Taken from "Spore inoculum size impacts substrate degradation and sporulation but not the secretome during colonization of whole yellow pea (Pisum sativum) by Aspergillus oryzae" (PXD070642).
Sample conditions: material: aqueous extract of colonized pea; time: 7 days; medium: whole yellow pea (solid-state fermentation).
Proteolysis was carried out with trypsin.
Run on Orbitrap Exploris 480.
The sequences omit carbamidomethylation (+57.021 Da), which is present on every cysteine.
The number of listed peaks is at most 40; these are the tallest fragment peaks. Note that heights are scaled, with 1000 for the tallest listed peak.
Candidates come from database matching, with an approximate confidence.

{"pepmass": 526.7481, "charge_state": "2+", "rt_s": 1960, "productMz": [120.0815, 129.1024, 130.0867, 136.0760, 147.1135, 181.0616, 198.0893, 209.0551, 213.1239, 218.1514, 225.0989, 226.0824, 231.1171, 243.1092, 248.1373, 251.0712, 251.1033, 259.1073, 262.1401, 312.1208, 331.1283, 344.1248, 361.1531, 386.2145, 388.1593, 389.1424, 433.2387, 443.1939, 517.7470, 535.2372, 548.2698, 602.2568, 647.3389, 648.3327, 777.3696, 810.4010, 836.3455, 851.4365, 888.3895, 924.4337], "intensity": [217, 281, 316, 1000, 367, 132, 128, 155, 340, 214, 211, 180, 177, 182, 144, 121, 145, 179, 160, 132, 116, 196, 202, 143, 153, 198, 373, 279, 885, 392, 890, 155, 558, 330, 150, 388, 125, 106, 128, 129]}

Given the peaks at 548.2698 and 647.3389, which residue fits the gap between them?
The gap equals 99.0691 and corresponds to valine (V), which has a residue mass of 99.0684.

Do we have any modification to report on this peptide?
No modification to report.

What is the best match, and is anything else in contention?
QNYVDSQAK
Assignment confidence: 90%
Other contenders: nothing close

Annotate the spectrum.
immonium Y (136.0760); y_5 (548.2698); p-H2O(2+) (517.7470); y_6 (647.3389); y_7 (810.4010); y_4 (433.2387); y_1 (147.1135); y_1-NH3 (130.0867); y_1-H2O (129.1024); y_2 (218.1514); b_2-H2O (225.0989); b_3-NH3 (389.1424); b_2 (243.1092); b_2-NH3 (226.0824); b_5-H2O (602.2568); b_3-H2O (388.1593); b_8-H2O (888.3895); int. DSQ (331.1283)